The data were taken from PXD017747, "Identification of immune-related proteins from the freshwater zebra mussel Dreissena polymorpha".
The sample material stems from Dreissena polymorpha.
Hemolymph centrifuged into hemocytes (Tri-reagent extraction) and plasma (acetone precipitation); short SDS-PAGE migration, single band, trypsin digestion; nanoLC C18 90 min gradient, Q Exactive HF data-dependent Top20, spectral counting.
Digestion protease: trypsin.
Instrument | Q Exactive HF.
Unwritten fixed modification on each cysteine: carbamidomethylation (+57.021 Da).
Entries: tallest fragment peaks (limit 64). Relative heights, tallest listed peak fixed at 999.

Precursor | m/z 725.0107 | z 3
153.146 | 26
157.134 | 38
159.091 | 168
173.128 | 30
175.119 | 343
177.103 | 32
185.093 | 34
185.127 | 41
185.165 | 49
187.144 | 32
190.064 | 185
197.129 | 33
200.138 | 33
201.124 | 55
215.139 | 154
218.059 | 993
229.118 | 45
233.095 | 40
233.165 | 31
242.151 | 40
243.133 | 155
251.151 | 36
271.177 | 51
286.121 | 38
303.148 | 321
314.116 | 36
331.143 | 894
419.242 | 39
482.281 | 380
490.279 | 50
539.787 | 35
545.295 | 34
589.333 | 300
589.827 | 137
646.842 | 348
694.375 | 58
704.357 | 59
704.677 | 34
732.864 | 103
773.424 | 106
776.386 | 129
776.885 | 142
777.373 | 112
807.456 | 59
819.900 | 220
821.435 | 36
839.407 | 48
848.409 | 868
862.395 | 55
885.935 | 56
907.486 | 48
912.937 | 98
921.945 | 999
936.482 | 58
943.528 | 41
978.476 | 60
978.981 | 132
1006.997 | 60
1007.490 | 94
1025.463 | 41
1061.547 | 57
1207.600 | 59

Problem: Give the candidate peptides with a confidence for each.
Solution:
* CGIFGSSGDDVDRLGFAMLR (99%)

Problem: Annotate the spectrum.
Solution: 175.119 = y1, 190.064 = a2, 218.059 = b2, 271.177 = y2-NH3, 303.148 = a3, 331.143 = b3, 419.242 = y3, 482.281 = y8 2+, 490.279 = y4, 539.787 = y9 2+, 589.333 = y10 2+, 646.842 = y11 2+, 694.375 = y6, 704.357 = y12 2+, 732.864 = y13 2+, 776.386 = y14 2+, 776.885 = y14 2+ isotope, 807.456 = y7, 819.900 = y15 2+, 839.407 = y16-H2O 2+, 848.409 = y16 2+, 912.937 = y17-H2O 2+, 921.945 = y17 2+, 978.476 = y18 2+, 978.981 = y18 2+ isotope, 1006.997 = y19 2+, 1007.490 = y19 2+ isotope, 1061.547 = y9-NH3

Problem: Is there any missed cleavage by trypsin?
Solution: The enzyme failed to cut after R13, giving a count of 1.

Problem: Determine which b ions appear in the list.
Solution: b2 and b3.

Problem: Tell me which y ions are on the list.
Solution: y1, y3, y4, y6, y7, y8, y9, y10, y11, y12, y13, y14, y15, y16, y17, y18 and y19.